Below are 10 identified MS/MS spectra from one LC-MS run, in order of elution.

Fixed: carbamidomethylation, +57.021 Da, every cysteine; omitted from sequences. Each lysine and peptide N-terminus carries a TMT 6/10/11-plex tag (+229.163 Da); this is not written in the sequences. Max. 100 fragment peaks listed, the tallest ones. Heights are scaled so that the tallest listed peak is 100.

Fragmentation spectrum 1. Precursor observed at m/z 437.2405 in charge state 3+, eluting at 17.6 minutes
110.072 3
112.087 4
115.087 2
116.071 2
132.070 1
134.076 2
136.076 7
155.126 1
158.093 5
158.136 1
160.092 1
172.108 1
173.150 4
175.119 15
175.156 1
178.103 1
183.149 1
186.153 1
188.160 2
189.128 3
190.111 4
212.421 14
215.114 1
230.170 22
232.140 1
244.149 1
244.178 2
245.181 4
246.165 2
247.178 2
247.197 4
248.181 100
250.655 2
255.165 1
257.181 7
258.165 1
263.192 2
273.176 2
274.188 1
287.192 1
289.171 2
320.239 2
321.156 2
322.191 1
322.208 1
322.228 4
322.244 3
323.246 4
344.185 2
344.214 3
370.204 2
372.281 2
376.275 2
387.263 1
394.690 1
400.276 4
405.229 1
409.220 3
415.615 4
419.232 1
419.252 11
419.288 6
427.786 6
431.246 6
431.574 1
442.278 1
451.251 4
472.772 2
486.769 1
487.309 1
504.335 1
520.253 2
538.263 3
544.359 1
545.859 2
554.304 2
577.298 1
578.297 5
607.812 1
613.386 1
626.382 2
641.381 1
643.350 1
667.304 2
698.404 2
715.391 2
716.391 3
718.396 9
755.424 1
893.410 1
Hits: {"GLSREEAYR": "99%"}
Modified residues: only the fixed ones
Peak identities:
- immonium R-NH3, 112.087
- immonium Y, 136.076
- y1-NH3, 158.093
- y1, 175.119
- intact tag, 230.170
- b1, 287.192
- y2-NH3, 321.156
- b4++, 322.208
- a2, 372.281
- b2, 400.276
- y3, 409.220
- b6++, 451.251
- b7++, 486.769
- b3, 487.309
- y4-H2O, 520.253
- y4, 538.263
- b4-NH3, 626.382
- y5, 667.304
- b5-NH3, 755.424
- y7-NH3, 893.410

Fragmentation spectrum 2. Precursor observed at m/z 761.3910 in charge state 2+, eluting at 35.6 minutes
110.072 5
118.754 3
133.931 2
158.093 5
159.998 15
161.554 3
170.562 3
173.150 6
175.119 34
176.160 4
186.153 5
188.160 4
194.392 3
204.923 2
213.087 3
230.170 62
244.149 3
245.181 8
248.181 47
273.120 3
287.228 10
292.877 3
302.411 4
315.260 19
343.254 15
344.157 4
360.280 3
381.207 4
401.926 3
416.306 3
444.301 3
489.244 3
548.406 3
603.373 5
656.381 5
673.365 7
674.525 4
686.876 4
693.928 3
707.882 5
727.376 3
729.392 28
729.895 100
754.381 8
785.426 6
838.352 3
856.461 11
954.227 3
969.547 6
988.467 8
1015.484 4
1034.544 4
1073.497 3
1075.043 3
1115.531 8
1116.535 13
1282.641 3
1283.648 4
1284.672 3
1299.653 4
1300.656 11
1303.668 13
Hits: {"ITM(+15.99)EEAIQADR": "99%"}
Modified residues: oxidation on M3
Peak identities:
- y1-NH3, 158.093
- y1, 175.119
- intact tag, 230.170
- y2-NH3, 273.120
- a1, 315.260
- b1, 343.254
- y3-NH3, 344.157
- a2, 416.306
- b2, 444.301
- y4, 489.244
- b4-CH4SO, 656.381
- y6, 673.365
- p-CH4SO++, 729.392
- b5-CH4SO, 785.426
- b6-CH4SO, 856.461
- b7-CH4SO, 969.547
- y10-CH4SO, 1115.531

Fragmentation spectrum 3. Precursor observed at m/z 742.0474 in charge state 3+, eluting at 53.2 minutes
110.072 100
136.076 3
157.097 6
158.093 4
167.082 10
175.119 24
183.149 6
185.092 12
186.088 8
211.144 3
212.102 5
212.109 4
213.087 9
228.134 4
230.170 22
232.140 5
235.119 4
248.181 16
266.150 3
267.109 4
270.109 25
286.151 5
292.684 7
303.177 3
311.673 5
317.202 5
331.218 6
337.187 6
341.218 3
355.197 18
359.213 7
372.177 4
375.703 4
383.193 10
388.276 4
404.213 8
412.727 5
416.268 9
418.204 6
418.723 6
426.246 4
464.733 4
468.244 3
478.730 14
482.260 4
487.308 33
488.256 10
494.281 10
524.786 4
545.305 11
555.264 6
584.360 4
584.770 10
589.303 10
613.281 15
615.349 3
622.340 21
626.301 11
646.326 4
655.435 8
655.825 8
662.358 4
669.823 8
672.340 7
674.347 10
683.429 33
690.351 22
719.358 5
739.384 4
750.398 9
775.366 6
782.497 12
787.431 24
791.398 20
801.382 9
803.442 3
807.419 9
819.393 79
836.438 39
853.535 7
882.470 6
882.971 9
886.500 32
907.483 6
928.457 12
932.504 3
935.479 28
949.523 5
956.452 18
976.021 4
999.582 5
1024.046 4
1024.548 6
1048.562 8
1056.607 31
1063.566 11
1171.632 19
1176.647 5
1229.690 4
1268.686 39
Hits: {"EETTEHPDGIVLEELQR": "99%"}
Modified residues: only the fixed ones
Peak identities:
- immonium H, 110.072
- y1-NH3, 158.093
- y1, 175.119
- int PD-CO, 185.092
- int PD, 213.087
- intact tag, 230.170
- int HP, 235.119
- int EH, 267.109
- int PDG, 270.109
- y2-NH3, 286.151
- y2, 303.177
- a1, 331.218
- b1, 359.213
- int LEE, 372.177
- int PDGI, 383.193
- b6++, 478.730
- int PDGIV, 482.260
- b2, 488.256
- y4, 545.305
- b8++, 584.770
- b3, 589.303
- b9++, 613.281
- a4, 662.358
- b10++, 669.823
- b4-H2O, 672.340
- y5, 674.347
- b4, 690.351
- b11++, 719.358
- y6, 787.431
- a5, 791.398
- b5-H2O, 801.382
- b5, 819.393
- y7, 886.500
- a6, 928.457
- b6, 956.452
- y8, 999.582
- y9, 1056.607
- y10, 1171.632
- y11, 1268.686
Likely also present: TYQQGQILNLPIAHGEGR (3+), giving y2 232.140, y4 418.204, b2 494.281, y5 555.264, b3 622.340, y6 626.301, y7 739.384, b4 750.398, b5 807.419, y8 836.438, b6 935.479, y9 949.523, b7 1048.562, y10 1063.566, y11 1176.647

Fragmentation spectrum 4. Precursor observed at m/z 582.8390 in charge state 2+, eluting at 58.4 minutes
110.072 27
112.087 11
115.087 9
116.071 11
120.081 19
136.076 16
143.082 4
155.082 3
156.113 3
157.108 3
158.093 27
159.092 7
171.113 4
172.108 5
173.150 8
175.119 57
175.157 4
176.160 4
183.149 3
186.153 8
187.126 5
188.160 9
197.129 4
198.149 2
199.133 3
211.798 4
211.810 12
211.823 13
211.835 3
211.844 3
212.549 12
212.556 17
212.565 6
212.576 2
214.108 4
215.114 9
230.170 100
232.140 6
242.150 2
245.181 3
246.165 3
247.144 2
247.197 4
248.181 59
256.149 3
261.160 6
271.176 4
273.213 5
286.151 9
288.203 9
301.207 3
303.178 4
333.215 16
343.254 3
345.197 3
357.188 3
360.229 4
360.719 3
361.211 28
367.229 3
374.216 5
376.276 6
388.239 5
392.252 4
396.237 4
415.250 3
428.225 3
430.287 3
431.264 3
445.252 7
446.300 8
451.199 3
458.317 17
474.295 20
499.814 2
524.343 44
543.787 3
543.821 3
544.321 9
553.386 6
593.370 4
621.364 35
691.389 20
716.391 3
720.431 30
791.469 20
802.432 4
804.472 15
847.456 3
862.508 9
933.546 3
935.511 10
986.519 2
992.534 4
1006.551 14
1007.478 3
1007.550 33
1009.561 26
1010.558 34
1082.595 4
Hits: {"MLFVAAAGR": "99%"}
Modified residues: only the fixed ones
Peak identities:
- immonium R-NH3, 112.087
- immonium F, 120.081
- y1-H2O, 157.108
- y1-NH3, 158.093
- y1, 175.119
- y2-NH3, 215.114
- intact tag, 230.170
- y2, 232.140
- int VAA, 242.150
- y3-NH3, 286.151
- y3, 303.178
- a1, 333.215
- y4-NH3, 357.188
- int LFV, 360.229
- b1, 361.211
- y4, 374.216
- y5-NH3, 428.225
- int LFVA, 431.264
- y5, 445.252
- a2, 446.300
- b2, 474.295
- y6, 544.321
- a3, 593.370
- b3, 621.364
- y7, 691.389
- b4, 720.431
- b5, 791.469
- y8, 804.472
- b6, 862.508
- b7, 933.546

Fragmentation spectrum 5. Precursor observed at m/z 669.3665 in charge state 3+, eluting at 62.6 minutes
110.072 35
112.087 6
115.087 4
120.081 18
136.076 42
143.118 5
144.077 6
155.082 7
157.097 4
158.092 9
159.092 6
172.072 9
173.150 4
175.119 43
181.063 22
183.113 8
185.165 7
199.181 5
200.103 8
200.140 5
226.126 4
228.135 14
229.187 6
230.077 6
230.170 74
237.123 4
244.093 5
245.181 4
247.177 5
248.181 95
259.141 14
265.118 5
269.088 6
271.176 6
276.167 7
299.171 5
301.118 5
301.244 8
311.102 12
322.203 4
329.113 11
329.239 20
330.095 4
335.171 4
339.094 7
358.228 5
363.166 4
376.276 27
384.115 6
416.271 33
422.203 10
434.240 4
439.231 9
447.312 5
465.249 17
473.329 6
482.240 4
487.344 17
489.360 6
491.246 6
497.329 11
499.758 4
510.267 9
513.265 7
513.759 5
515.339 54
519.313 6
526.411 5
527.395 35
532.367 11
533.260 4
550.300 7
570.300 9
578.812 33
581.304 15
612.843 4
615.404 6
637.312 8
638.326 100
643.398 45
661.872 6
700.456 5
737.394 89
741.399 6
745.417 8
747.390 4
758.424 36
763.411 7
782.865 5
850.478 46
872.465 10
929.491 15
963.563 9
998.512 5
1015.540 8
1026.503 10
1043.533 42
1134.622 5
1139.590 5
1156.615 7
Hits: {"VSVQDNGNLLVGAAYTR": "99%"}
Modified residues: only the fixed ones
Peak identities:
- immonium R-NH3, 112.087
- immonium Y, 136.076
- int NG-CO, 144.077
- int VG, 157.097
- y1-NH3, 158.092
- int NG, 172.072
- y1, 175.119
- int GAA, 200.103
- int VQ-CO, 200.140
- int VQ, 228.135
- int DN, 230.077
- intact tag, 230.170
- int YT-CO, 237.123
- int QD, 244.093
- y2-NH3, 259.141
- int YT, 265.118
- y2, 276.167
- int VGAA, 299.171
- a1, 301.244
- b1, 329.239
- int GAAY, 363.166
- b2, 416.271
- y3-NH3, 422.203
- y3, 439.231
- a3, 487.344
- b3-H2O, 497.329
- y4, 510.267
- b3, 515.339
- y5, 581.304
- a4, 615.404
- y6, 638.326
- b4, 643.398
- y7, 737.394
- b5-NH3, 741.399
- b5, 758.424
- y8, 850.478
- b6, 872.465
- b7, 929.491
- y9, 963.563
- a8, 1015.540
- b8-NH3, 1026.503
- b8, 1043.533
- y11, 1134.622
- b9-NH3, 1139.590
- b9, 1156.615

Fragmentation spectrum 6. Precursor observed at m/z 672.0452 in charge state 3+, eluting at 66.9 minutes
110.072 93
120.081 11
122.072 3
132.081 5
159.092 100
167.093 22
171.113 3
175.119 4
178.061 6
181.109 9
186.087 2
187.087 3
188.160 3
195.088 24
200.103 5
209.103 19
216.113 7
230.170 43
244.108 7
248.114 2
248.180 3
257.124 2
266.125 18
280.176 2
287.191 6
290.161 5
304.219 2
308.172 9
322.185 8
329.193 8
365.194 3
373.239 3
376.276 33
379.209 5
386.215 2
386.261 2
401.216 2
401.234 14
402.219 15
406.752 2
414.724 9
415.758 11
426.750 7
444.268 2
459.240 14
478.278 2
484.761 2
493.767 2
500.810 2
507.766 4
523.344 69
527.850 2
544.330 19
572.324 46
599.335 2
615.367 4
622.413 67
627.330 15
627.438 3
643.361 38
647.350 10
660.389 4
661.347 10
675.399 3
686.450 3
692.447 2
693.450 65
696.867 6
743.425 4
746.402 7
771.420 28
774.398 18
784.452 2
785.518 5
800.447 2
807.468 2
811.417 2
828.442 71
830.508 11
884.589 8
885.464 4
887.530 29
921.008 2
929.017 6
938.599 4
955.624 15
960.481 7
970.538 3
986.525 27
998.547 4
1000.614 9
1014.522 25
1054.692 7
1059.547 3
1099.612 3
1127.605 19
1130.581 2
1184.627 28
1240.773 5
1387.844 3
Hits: {"GDGIAQGWLGHAVFK": "99%"}
Modified residues: only the fixed ones
Peak identities:
- immonium H, 110.072
- immonium F, 120.081
- immonium W, 159.092
- int GH-CO, 167.093
- int GI, 171.113
- int HA-CO, 181.109
- int QG, 186.087
- int GH, 195.088
- int AQ, 200.103
- int HA, 209.103
- int GW-CO, 216.113
- intact tag, 230.170
- int GW, 244.108
- int AQG, 257.124
- int GHA, 266.125
- b1, 287.191
- int LGH, 308.172
- int GHAV, 365.194
- y1, 376.276
- int LGHA, 379.209
- b2, 402.219
- y5++, 415.758
- y6++, 444.268
- b3, 459.240
- y7++, 500.810
- y2, 523.344
- a4, 544.330
- b4, 572.324
- a5, 615.367
- y3, 622.413
- b5, 643.361
- b11++, 661.347
- y4, 693.450
- b12++, 696.867
- a6, 743.425
- b13++, 746.402
- b6, 771.420
- a7, 800.447
- b7-NH3, 811.417
- b7, 828.442
- y5, 830.508
- y6, 887.530
- a8, 986.525
- y7, 1000.614
- b8, 1014.522
- a9, 1099.612
- b9, 1127.605
- b10, 1184.627
Likely also present: GNPEFWVAVVKPGR (3+), giving y1 175.119, y3 329.193, b2 401.234, b4 627.330, y4 686.450, b5 774.398, y5 785.518, y6 884.589, y7 955.624, b6 960.481, y8 1054.692, b7 1059.547, b8 1130.581, y9 1240.773, y10 1387.844

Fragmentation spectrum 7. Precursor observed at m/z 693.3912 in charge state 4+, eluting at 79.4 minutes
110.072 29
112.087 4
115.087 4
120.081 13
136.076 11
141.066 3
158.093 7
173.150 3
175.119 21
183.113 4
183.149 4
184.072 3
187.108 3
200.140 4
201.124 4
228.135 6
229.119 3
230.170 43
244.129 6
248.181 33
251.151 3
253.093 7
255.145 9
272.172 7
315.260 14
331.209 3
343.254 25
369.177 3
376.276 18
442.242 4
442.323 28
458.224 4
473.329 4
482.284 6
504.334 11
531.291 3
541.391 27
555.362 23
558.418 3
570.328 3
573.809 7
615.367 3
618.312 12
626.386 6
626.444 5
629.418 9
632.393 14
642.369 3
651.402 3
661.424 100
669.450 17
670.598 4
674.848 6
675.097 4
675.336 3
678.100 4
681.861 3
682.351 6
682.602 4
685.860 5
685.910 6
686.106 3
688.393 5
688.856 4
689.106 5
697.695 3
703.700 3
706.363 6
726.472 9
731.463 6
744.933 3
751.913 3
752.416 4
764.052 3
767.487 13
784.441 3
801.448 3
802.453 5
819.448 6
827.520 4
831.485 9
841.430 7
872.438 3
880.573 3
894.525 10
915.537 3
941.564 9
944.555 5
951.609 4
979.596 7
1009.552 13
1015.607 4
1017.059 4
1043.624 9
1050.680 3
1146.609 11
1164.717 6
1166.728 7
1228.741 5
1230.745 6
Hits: {"LVVQGTNIDVTAAIHDYVQQK": "99%"}
Modified residues: only the fixed ones
Peak identities:
- immonium H, 110.072
- immonium Y, 136.076
- intact tag, 230.170
- int TAA, 244.129
- a1, 315.260
- b1, 343.254
- y1, 376.276
- b2, 442.323
- y2, 504.334
- b3, 541.391
- y7++, 573.809
- y3-NH3, 615.367
- y3, 632.393
- b4, 669.450
- b5, 726.472
- y4, 731.463
- y11++, 751.913
- y11++ isotope, 752.416
- y12++, 801.448
- b6, 827.520
- y5, 894.525
- b7, 941.564
- y6, 1009.552
- y7, 1146.609

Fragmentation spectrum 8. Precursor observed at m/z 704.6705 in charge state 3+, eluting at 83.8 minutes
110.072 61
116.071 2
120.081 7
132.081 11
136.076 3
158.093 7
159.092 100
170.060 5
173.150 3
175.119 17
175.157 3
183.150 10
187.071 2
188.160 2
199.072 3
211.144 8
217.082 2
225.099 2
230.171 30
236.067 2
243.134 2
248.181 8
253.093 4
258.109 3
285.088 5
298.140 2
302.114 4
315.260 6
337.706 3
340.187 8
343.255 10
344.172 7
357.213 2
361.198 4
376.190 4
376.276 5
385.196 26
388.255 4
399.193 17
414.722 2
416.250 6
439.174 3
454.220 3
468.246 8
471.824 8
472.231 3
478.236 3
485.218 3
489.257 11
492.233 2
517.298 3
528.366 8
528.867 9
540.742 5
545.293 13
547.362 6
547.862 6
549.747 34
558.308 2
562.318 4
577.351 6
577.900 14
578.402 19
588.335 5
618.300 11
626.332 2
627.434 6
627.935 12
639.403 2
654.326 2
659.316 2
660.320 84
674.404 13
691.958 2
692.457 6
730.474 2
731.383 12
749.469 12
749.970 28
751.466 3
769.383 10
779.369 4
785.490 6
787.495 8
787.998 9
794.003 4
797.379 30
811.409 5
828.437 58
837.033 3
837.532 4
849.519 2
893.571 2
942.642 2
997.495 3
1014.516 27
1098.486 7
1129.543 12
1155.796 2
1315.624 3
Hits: {"WEDHWDWPLEQWR": "99%"}
Modified residues: only the fixed ones
Peak identities:
- immonium H, 110.072
- y1-NH3, 158.093
- immonium W, 159.092
- y1, 175.119
- int PL-CO, 183.150
- int PL, 211.144
- int DH-CO, 225.099
- intact tag, 230.171
- int LE, 243.134
- int DH, 253.093
- int EQ, 258.109
- int WD, 302.114
- int PLE, 340.187
- y2-NH3, 344.172
- y2, 361.198
- a1, 388.255
- b4++, 399.193
- y6++, 414.722
- b1, 416.250
- int DHW, 439.174
- int PLEQ, 468.246
- y3-NH3, 472.231
- y3, 489.257
- b5++, 492.233
- a2, 517.298
- b6-H2O++, 540.742
- b2, 545.293
- b6++, 549.747
- y4, 618.300
- int PLEQW, 654.326
- b3, 660.320
- y5, 731.383
- a4, 769.383
- b4-H2O, 779.369
- b4, 797.379
- y6-NH3, 811.409
- y6, 828.437
- y7-NH3, 997.495
- y7, 1014.516
- b6, 1098.486
- y8, 1129.543
- y9, 1315.624

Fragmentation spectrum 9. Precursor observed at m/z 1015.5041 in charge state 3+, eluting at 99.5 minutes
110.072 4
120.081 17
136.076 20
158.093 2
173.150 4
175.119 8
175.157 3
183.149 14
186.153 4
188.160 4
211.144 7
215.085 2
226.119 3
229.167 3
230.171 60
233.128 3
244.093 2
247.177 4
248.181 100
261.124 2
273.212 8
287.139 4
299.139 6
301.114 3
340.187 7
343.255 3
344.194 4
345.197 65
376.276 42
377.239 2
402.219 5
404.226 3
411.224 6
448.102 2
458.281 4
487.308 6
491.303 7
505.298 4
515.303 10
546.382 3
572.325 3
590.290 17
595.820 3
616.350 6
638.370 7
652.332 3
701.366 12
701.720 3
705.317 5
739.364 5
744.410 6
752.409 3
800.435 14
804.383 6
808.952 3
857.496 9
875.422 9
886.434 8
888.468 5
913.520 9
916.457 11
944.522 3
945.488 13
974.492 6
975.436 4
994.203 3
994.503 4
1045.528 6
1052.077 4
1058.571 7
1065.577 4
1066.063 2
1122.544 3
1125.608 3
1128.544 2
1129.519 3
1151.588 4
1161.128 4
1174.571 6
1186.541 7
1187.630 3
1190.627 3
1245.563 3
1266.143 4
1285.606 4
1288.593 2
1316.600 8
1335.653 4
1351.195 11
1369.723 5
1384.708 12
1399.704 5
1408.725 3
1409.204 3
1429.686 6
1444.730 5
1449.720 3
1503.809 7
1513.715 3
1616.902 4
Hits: {"FQM(+15.99)SFQDGVLDFPIEAVAVDGEQTR": "99%"}
Modified residues: oxidation on M3
Peak identities:
- immonium F, 120.081
- y1-NH3, 158.093
- y1, 175.119
- intact tag, 230.171
- b1, 377.239
- y3, 404.226
- b2, 505.298
- y5, 590.290
- b3, 652.332
- y6, 705.317
- b4, 739.364
- y7, 804.383
- y8, 875.422
- b5, 886.434
- y9, 974.492
- y10, 1045.528
- b8-CH4SO, 1122.544
- b7, 1129.519
- y11, 1174.571
- b8, 1186.541
- b9, 1285.606
- y13, 1384.708
- b11-CH4SO, 1449.720
- b11, 1513.715

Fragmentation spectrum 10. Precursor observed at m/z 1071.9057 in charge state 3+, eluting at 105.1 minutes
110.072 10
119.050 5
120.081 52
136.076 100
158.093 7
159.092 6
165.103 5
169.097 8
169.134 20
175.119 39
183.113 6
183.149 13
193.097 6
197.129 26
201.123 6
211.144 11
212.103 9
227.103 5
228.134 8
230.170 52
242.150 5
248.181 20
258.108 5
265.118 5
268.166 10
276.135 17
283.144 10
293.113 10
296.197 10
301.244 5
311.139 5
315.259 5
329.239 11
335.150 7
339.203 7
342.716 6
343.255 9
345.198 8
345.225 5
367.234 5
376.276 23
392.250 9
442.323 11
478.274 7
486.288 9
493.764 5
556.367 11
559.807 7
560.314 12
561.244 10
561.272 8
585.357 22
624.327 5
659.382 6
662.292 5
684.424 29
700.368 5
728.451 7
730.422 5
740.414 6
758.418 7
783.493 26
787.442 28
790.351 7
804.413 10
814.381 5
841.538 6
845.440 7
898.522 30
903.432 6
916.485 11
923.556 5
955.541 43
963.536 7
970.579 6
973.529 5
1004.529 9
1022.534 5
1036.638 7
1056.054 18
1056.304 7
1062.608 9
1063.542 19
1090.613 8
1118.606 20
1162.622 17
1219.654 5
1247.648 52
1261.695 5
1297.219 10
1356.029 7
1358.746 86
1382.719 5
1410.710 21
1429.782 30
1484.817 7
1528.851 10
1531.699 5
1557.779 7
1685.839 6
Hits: {"VLNQVDGYEYFQVAPVVFEGAVGSAGLR": "99%"}
Modified residues: only the fixed ones
Peak identities:
- immonium F, 120.081
- immonium Y, 136.076
- y1-NH3, 158.093
- int AP, 169.097
- int PV-CO, 169.134
- y1, 175.119
- int PV, 197.129
- int LN, 228.134
- intact tag, 230.170
- int AGL, 242.150
- int EGA, 258.108
- int YE-CO, 265.118
- int VAP, 268.166
- int FQ, 276.135
- int YF-CO, 283.144
- int YE, 293.113
- int PVV, 296.197
- a1, 301.244
- int YF, 311.139
- b1, 329.239
- y3, 345.225
- int VAPV, 367.234
- b2, 442.323
- b3, 556.367
- y6, 560.314
- y7, 659.382
- b4, 684.424
- y8, 730.422
- b5, 783.493
- y9, 787.442
- b6, 898.522
- y10, 916.485
- b7, 955.541
- a8, 1090.613
- b8, 1118.606
- y12, 1162.622
- a9, 1219.654
- b9, 1247.648
- y13, 1261.695
- y14, 1358.746
- a10, 1382.719
- b10, 1410.710
- y15, 1429.782
- y16, 1528.851
- b11, 1557.779
- b12, 1685.839

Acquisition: Sample source (organism): Synechococcus elongatus PCC 7942 = FACHB-805. The study installs and optimizes an orthogonal degron system for inducible, controlled protein degradation in the cyanobacterium Synechococcus elongatus PCC 7942. Proteome-wide effects were assessed by TMT-labelled quantitative proteomics comparing uninduced cultures with cultures induced for 2 h and 4 h, three replicates each, all multiplexed in one run. Sample details: strain: PCC 7942; method: TMT labelling, nanoLC-MS/MS Q Exactive HF-X, HCD DDA; mixed conditions: uninduced, 2 h induced, 4 h induced degron system (3 replicates each). The digesting enzyme was trypsin.